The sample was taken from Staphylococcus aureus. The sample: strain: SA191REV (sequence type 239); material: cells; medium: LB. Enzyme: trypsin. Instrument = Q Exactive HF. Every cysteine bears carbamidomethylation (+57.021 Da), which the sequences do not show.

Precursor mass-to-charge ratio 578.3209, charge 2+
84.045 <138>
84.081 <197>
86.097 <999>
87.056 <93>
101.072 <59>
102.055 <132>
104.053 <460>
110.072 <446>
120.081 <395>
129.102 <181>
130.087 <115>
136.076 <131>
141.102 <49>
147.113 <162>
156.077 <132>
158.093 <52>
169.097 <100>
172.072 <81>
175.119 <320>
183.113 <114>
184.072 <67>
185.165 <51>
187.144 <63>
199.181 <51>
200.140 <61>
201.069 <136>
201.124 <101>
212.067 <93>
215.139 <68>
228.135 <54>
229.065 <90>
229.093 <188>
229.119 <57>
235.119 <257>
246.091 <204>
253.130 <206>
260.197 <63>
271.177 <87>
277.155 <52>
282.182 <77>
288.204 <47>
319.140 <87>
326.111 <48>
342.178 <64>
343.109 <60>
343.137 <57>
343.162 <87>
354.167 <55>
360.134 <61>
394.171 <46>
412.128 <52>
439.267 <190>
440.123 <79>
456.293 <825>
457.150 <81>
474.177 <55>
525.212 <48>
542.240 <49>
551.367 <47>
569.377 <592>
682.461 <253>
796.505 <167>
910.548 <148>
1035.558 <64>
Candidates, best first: {"MNNNILPAIR": "secure"}
PTMs: none; Calculated mass: 1154.6230 Da; Precursor mass error: +3.7 ppm; Bonds covered: 7 of 9; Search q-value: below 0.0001; Protein match: Glycerol uptake operon antiterminator regulatory protein (glpP_2, A0A380DYI1); Order not shown by the fragments: M1-N2, P7-A8
Peak assignments: y1 175.119, y2 288.204, y4 456.293, y5 569.377, y6 682.461, y7 796.505, y8 910.548, b2 246.091, b3 360.134, b4 474.177, y1-NH3 158.093, y2-NH3 271.177, y4-NH3 439.267, b2-NH3 229.065, b3-NH3 343.109, b4-NH3 457.150, int(PA-CO) 141.102, int(PA) 169.097, int(NI-CO) 200.140, int(NI) 228.135, int(NN) 229.093, int(LPA) 282.182, int(NNI) 342.178, int(NNN) 343.137, imm. L/I 86.097, imm. N 87.056, imm. M 104.053